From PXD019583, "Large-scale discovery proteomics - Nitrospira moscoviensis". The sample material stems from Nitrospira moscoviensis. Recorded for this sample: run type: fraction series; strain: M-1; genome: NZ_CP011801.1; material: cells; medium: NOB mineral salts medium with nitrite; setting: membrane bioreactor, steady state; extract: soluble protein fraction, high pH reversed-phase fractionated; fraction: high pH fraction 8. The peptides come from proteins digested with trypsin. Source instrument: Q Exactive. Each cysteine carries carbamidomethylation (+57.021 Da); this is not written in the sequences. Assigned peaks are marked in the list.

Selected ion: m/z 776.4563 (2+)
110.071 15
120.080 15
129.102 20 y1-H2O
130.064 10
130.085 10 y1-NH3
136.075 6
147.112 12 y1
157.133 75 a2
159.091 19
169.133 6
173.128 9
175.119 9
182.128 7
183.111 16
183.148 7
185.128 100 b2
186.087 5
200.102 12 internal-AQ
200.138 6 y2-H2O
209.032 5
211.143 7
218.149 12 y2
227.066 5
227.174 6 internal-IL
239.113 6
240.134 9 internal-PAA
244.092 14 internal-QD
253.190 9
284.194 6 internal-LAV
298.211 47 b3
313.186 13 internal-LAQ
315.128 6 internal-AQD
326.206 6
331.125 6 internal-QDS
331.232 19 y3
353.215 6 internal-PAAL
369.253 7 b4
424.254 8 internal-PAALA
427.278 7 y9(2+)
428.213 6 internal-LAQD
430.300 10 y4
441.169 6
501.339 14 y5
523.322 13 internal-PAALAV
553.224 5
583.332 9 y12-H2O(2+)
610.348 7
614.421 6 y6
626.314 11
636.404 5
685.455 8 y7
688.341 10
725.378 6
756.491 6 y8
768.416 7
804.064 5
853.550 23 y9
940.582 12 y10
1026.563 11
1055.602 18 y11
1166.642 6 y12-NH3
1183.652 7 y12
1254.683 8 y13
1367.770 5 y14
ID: AILAQDSPAALAVLAK (99%)
Modifications: none; Monoisotopic mass: 1550.9032 Da; Explained intensity: 70%; Protein: DNA polymerase III subunit gamma/tau (dnaX, A0A0K2G706); Location: 255-270; Taxon: Nitrospira moscoviensis; Stretches of unproven order: A1-I2